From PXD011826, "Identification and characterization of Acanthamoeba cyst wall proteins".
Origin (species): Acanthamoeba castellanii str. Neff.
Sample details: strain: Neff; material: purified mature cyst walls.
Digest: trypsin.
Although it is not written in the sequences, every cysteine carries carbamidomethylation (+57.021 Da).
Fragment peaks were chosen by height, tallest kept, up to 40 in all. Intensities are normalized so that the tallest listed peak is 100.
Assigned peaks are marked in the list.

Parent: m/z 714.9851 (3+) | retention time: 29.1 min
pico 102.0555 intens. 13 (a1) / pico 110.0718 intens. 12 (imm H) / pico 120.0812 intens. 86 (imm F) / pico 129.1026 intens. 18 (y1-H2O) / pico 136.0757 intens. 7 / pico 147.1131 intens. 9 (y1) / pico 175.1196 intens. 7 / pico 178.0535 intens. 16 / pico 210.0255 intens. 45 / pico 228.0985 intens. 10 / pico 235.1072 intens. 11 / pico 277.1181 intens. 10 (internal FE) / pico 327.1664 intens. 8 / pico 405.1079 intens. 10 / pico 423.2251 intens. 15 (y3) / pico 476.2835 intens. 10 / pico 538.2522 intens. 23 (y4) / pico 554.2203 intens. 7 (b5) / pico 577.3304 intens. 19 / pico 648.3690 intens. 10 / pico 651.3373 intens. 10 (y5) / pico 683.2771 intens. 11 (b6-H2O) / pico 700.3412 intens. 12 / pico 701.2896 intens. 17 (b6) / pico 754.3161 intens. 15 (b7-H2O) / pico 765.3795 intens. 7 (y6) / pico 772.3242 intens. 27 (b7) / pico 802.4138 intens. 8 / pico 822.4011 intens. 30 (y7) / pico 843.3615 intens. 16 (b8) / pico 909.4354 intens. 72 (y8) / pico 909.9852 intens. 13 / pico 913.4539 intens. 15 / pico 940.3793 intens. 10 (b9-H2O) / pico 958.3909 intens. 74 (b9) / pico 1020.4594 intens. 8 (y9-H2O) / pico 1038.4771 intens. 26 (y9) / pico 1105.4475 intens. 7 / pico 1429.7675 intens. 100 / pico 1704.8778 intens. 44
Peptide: EAHTDFAADFESGNIDFEK
Estimated confidence: strong
Not ruled out: none found
Modifications: none
Calculated monoisotopic mass: 2141.9178 Da
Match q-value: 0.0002
Stretches of unproven order: E1-D5, F17-E18